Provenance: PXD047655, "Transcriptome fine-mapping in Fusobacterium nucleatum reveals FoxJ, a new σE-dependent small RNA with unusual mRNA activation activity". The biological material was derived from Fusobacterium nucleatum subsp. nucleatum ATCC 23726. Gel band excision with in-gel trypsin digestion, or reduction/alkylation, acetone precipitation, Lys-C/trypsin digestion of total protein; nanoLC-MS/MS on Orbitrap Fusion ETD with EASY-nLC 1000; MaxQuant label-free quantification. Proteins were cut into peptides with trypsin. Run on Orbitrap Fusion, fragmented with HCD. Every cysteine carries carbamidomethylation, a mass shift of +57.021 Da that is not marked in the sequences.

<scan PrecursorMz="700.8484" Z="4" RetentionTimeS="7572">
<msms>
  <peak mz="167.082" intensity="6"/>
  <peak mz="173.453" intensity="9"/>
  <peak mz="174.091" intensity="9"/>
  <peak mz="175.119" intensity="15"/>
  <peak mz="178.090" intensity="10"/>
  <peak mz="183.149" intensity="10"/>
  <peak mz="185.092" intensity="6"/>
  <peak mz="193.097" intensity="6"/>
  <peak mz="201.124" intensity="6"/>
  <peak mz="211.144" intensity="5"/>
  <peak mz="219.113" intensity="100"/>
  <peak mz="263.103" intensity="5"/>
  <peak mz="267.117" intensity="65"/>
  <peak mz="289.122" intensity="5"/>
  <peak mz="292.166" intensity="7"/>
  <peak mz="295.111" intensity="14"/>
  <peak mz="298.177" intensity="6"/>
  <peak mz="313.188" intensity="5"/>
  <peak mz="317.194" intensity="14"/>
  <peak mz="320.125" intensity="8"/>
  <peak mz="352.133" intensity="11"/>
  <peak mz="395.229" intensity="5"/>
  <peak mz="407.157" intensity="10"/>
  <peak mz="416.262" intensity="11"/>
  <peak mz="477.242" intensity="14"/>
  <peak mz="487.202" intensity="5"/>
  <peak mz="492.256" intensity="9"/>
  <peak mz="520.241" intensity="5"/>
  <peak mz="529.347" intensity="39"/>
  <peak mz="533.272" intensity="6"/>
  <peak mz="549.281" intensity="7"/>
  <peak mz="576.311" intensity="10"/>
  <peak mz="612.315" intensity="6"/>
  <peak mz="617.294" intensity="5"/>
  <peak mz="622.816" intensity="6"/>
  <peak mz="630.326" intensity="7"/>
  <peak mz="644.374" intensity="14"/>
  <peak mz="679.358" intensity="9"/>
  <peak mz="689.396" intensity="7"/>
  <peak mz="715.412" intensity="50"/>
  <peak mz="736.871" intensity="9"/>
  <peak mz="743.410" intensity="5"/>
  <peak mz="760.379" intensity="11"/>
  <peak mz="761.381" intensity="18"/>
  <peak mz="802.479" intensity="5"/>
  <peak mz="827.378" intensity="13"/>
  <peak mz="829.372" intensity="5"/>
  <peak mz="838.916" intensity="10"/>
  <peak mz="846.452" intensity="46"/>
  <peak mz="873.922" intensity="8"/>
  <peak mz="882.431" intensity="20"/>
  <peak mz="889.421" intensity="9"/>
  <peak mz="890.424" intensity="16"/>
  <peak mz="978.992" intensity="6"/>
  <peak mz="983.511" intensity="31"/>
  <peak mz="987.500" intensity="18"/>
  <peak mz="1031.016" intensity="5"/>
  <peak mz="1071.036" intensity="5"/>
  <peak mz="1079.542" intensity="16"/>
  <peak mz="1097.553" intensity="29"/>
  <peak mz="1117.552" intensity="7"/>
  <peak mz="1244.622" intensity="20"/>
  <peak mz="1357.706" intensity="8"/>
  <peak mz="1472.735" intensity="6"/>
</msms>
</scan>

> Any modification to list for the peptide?
No reportable modification.

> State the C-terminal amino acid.
It is arginine (R).

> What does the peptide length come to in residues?
Its length is 25 residues.

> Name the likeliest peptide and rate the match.
YMGYKPSPLSGFDLFNHMADIVAAR, very strong, 99%

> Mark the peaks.
m/z 167.082: int. PS-H2O
m/z 175.119: y1
m/z 183.149: int. PL-CO
m/z 185.092: int. PS
m/z 201.124: int. LS
m/z 211.144: int. PL
m/z 263.103: int. FD
m/z 267.117: a2
m/z 292.166: int. YK
m/z 295.111: b2
m/z 298.177: int. SPL
m/z 313.188: int. KPS
m/z 317.194: y3
m/z 320.125: int. GFD
m/z 352.133: b3
m/z 395.229: int. PSPL
m/z 407.157: int. SGFD
m/z 416.262: y4
m/z 492.256: y9 2+
m/z 529.347: y5
m/z 549.281: y10 2+
m/z 617.294: int. PLSGFD
m/z 622.816: y11 2+
m/z 644.374: y6
m/z 679.358: y12 2+
m/z 715.412: y7
m/z 736.871: y13 2+
m/z 827.378: b7
m/z 838.916: y15 2+
m/z 846.452: y8
m/z 873.922: y16-NH3 2+
m/z 882.431: y16 2+
m/z 978.992: y18-NH3 2+
m/z 983.511: y9
m/z 987.500: y18 2+
m/z 1031.016: y19 2+
m/z 1071.036: y20-NH3 2+
m/z 1079.542: y20 2+
m/z 1097.553: y10
m/z 1244.622: y11
m/z 1357.706: y12
m/z 1472.735: y13

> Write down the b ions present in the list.
b2, b3 and b7.

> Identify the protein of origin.
R-phenyllactate dehydratase, medium subunit (fldB, D5RC20), residues 215 to 239.

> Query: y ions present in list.
y1, y3, y4, y5, y6, y7, y8, y9, y10, y11, y12, y13, y15, y16, y18, y19 and y20.

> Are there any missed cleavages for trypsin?
The peptide contains none.